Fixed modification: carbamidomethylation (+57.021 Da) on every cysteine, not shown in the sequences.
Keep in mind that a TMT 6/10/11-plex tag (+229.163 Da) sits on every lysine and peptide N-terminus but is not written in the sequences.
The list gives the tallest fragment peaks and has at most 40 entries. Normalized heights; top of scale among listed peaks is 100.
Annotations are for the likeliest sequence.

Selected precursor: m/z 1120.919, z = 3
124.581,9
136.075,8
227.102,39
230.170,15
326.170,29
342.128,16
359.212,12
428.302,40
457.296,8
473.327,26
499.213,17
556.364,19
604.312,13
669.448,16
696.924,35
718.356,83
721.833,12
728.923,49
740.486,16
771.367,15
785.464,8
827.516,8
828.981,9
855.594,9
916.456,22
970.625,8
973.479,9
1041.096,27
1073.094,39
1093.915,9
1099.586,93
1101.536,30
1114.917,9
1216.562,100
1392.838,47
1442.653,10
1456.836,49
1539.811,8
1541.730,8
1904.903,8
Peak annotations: 473.33 [y2+ +PK], 855.59 [y5+ +ILR], 428.30 [y5++], 970.63 [y6+ +D], 1456.84 [y10+], 728.92 [y10++], 785.46 [y11++ +L], 828.98 [y12++ +S], 1073.09 [y16++], 359.21 [b1+ +E], 604.31 [b4+ +GST], 718.36 [b5+ +N], 916.46 [b7+ +PT], 973.48 [b8+ +G], 1101.54 [b9+ +Q], 1216.56 [b10+ +D], 1442.65 [b12+ +PE], 1541.73 [b13+ +V], 1904.90 [b16+ +YSL], 1392.84 [y10-CH4SO+], 696.92 [y10-CH4SO++], 1041.10 [y16-CH4SO++], 1099.59 [p-CH4SO+++], 1114.92 [p-H2O+++], 227.10 [internal PE], 326.17 [internal PEV], 342.13 [internal DPE], 499.21 [internal PTGQD], 136.08 [imm. Y], 230.17 [intact tag]
Match: EGSTNPTGQDPEVYSLPEM[+15.9949]IDILRPK
Est. probability: 99%
Intensity explained: 88% | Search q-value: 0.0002 | Observed mass: 3359.735 Da | Residues whose order the peaks leave open: G2-T4, P6-T7, P11-E12, P17-I20, I22-R24, P25-K26

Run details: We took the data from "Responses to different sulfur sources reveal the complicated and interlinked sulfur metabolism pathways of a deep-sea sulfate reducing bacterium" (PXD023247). Organism(s): Oceanidesulfovibrio marinus. The sample: run type: fraction series; strain: CS1; material: cells. Proteins were subjected to digestion with trypsin. Instrument: Q Exactive Plus, HCD.